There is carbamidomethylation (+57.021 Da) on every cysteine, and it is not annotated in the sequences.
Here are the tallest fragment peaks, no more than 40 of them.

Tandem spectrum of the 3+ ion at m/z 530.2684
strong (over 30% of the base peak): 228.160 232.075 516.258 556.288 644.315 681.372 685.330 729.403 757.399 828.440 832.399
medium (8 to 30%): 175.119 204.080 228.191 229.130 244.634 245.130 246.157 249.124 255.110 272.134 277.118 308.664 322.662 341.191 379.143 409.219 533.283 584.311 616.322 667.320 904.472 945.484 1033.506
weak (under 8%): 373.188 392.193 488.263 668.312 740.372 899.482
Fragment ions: 175.119 (y1) | 229.130 (y2-NH3) | 245.130 (int PF) | 246.157 (y2) | 249.124 (int FE-CO) | 255.110 (b2-NH3) | 272.134 (b2) | 277.118 (int FE) | 322.662 (b5 2+) | 341.191 (a3) | 373.188 (int PFQ) | 392.193 (y3-NH3) | 409.219 (y3) | 488.263 (a4) | 516.258 (b4) | 556.288 (y4) | 616.322 (a5) | 644.315 (b5) | 667.320 (y5-H2O) | 685.330 (y5) | 729.403 (a6) | 740.372 (b6-NH3) | 757.399 (b6) | 832.399 (y6) | 904.472 (b7) | 945.484 (y7) | 1033.506 (b8)
Top hit: DRPFQLFEFYAR [confident, 99%]
Chemical formula: C76H105N19O19
Bonds covered: 9 of 11
Probably co-isolated: CAFPFVYR, 2+, precursor 530.26. Ions: 232.075 (b2) | 379.143 (b3) | 681.372 (y5) | 828.440 (y6) | 899.482 (y7)

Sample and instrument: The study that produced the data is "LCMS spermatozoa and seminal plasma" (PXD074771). Sample species: Equus caballus. The sample: material: spermatozoa (semen pellet). Enzyme used for proteolysis: trypsin. Spectra from Q Exactive HF, fragmentation method HCD.